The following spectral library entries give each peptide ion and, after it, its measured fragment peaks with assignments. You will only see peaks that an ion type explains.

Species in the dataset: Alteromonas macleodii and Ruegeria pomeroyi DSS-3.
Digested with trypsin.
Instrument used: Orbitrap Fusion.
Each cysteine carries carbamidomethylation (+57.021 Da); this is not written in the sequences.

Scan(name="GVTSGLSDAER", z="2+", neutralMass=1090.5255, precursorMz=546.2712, mz=[157.097, 158.092, 161.092, 171.076, 171.112, 175.119, 189.087, 201.087, 201.123, 228.098, 240.134, 246.108, 258.145, 287.135, 304.162, 327.165, 345.177, 358.172, 359.189, 375.198, 384.188, 417.701, 459.219, 490.226, 497.272, 560.233, 577.257, 690.340, 729.353, 730.333, 747.362, 816.381, 834.395, 899.416, 935.442], int=[3877, 364, 1914, 2080, 454, 3052, 1689, 273, 446, 1787, 1219, 997, 2120, 254, 357, 835, 275, 296, 260, 4243, 432, 274, 726, 1913, 334, 340, 8208, 2751, 329, 386, 10000, 807, 7822, 398, 5884], annotation=["b2", "y1-NH3", "internal TS-CO", "internal TS-H2O", "internal GL", "y1", "internal TS", "internal AE", "internal VT", "internal TSG-H2O", "b3-H2O", "internal TSG", "b3", "y2-NH3", "y2", "b4-H2O", "b4", "y3-NH3", "internal TSGL", "y3", "b5-H2O", "y8++", "y9-H2O++", "y4", "b6-H2O", "y5-NH3", "y5", "y6", "y7-H2O", "y7-NH3", "y7", "y8-H2O", "y8", "b10-H2O", "y9"])
Reliability: 99%

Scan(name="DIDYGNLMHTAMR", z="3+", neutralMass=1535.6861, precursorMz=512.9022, mz=[158.092, 172.071, 175.119, 200.139, 201.123, 221.090, 228.134, 229.118, 239.114, 251.102, 269.106, 279.097, 285.155, 299.149, 306.159, 308.155, 335.134, 336.117, 344.145, 373.674, 377.195, 430.215, 450.161, 478.244, 487.239, 507.238, 515.749, 588.768, 597.285, 598.281, 615.302, 646.281, 654.794, 728.329, 746.342, 859.425, 973.466, 1013.467, 1030.490], int=[153, 568, 1008, 214, 10000, 173, 136, 1079, 170, 2930, 224, 871, 437, 243, 282, 411, 528, 418, 413, 198, 586, 207, 367, 1450, 176, 178, 751, 156, 659, 358, 2600, 198, 417, 132, 2217, 721, 322, 227, 876], annotation=["y1-NH3", "internal GN", "y1", "internal NL-CO", "a2", "internal YG", "internal NL", "b2", "internal HT", "internal DY-CO", "internal MH", "internal DY", "internal GNL", "y5-H2O++", "y2", "y5++", "internal YGN", "internal DYG", "b3", "y6++", "y3", "y7++", "internal DYGN", "y4", "y8++", "y9-NH3++", "y9++", "y10-NH3++", "y10++", "y5-NH3", "y5", "y11-NH3++", "y11++", "y6-H2O", "y6", "y7", "y8", "y9-NH3", "y9"])
Reliability: 99%

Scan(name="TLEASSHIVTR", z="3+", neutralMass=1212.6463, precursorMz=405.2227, mz=[158.093, 159.076, 173.092, 175.119, 183.076, 187.144, 197.103, 197.129, 201.087, 201.123, 215.139, 223.155, 225.098, 243.134, 251.150, 259.140, 276.167, 294.118, 312.131, 313.192, 338.182, 347.703, 356.708, 375.235, 383.167, 391.218, 400.225, 425.214, 426.737, 435.743, 488.319, 491.259, 500.265, 556.804, 625.380, 712.408, 799.442, 870.477], int=[278, 294, 1197, 1443, 740, 10000, 166, 184, 517, 312, 1697, 354, 627, 447, 326, 502, 960, 209, 364, 2004, 210, 164, 778, 3108, 210, 290, 1160, 187, 269, 1476, 3757, 2612, 771, 168, 1345, 1063, 1741, 685], annotation=["y1-NH3", "internal AS", "internal EA-CO", "y1", "internal EA-H2O", "a2", "internal SH-CO", "b2-H2O", "internal EA", "internal VT", "b2", "internal HI-CO", "internal SH", "internal LE", "internal HI", "y2-NH3", "y2", "internal SSH-H2O", "internal SSH", "y5++", "internal SHI", "y6-H2O++", "y6++", "y3", "internal ASSH", "y7-H2O++", "y7++", "internal SSHI", "y8-H2O++", "y8++", "y4", "y9-H2O++", "y9++", "y10++", "y5", "y6", "y7", "y8"])
Reliability: 99%

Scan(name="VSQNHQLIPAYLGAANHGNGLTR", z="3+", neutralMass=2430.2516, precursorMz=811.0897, mz=[158.092, 169.097, 171.112, 175.119, 199.180, 227.175, 242.150, 332.161, 377.700, 445.243, 534.269, 538.272, 566.265, 590.812, 617.334, 626.325, 694.326, 747.873, 754.388, 756.386, 756.887, 805.419, 807.412, 868.437, 920.493, 1010.508, 1067.531, 1088.582, 1180.617, 1511.757], int=[1174, 3252, 1762, 6131, 1508, 3372, 1651, 3758, 1053, 1201, 1945, 1537, 1821, 3776, 5409, 1162, 1305, 1485, 4284, 5006, 7487, 3410, 6347, 4179, 8019, 1870, 10000, 1825, 1994, 1955], annotation=["y1-NH3", "b2-H2O", "internal LG", "y1", "internal LI-CO", "internal LI", "internal QL", "internal PAY", "y7++", "internal IPAY", "y11++", "a5", "b5", "y12++", "y6", "b11++", "b6", "y15-NH3++", "y7", "y15++", "y15++ M+1", "precursor-NH3+++", "b7", "y8", "b8", "y10", "y11", "b10", "y12", "y15"])
Reliability: 99%

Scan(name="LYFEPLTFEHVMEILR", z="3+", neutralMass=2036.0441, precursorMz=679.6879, mz=[175.118, 183.148, 197.127, 211.143, 215.139, 243.134, 249.121, 249.159, 277.118, 277.153, 283.144, 311.138, 312.190, 661.363, 742.895, 743.396, 760.438, 897.493, 1026.533, 1173.590, 1274.651], int=[4224, 1945, 809, 922, 4148, 1337, 1718, 10000, 1719, 1689, 1445, 1005, 1055, 2013, 4336, 5503, 1567, 3372, 1426, 1359, 1610], annotation=["y1", "internal PL-CO", "internal LT-H2O", "internal PL", "internal LT", "internal EI", "internal TF", "a2", "internal FE", "b2", "internal YF-CO", "internal YF", "internal PLT", "y5", "y12++", "y6-NH3", "y6", "y7", "y8", "y9", "y10"])
Reliability: 99%